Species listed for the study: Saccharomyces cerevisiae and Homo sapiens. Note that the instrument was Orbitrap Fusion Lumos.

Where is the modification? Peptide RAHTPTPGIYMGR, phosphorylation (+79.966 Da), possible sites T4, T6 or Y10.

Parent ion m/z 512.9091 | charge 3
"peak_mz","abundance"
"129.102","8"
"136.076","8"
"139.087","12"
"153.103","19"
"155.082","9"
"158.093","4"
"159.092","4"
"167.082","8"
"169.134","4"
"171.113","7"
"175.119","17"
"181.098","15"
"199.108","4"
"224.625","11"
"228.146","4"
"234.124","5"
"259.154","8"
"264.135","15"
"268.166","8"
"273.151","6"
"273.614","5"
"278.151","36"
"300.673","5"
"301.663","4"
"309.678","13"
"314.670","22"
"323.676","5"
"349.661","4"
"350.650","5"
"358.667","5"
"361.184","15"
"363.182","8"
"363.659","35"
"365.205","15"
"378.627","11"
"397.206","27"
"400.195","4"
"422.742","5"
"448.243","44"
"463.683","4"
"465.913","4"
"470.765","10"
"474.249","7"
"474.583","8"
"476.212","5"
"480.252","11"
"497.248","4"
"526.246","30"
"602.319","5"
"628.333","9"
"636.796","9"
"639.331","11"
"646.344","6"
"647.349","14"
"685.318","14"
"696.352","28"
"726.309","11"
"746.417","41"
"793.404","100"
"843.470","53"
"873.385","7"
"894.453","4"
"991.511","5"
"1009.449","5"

b4++ at 273.614, y8 at 894.453 and y9 at 991.511 will fit T4 but will not fit T6. Fits T4, not Y10: y4 at 526.246, y6 at 696.352 and y7 at 793.404. The peptide is RAHT[+79.9663]PTPGIYMGR, with the modification on T4.

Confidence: 0.99
Peaks accounted for: immonium Y (136.076); PG internal (155.082); y1-NH3 (158.093); GI internal (171.113); y1 (175.119); PT-H2O internal (181.098); PT internal (199.108); b4-H3PO4++ (224.625); b2 (228.146); PGI internal (268.166); b5-H3PO4++ (273.151); b4++ (273.614); b6-H3PO4++ (323.676); y3 (363.182); b6-H2O++ (363.659); b3 (365.205); y7++ (397.206); b4-H3PO4 (448.243); prec-H3PO4+++ (480.252); y4 (526.246); y5 (639.331); b6-H3PO4 (646.344); y6 (696.352); b6-H2O (726.309); y7 (793.404); y8 (894.453); y9 (991.511)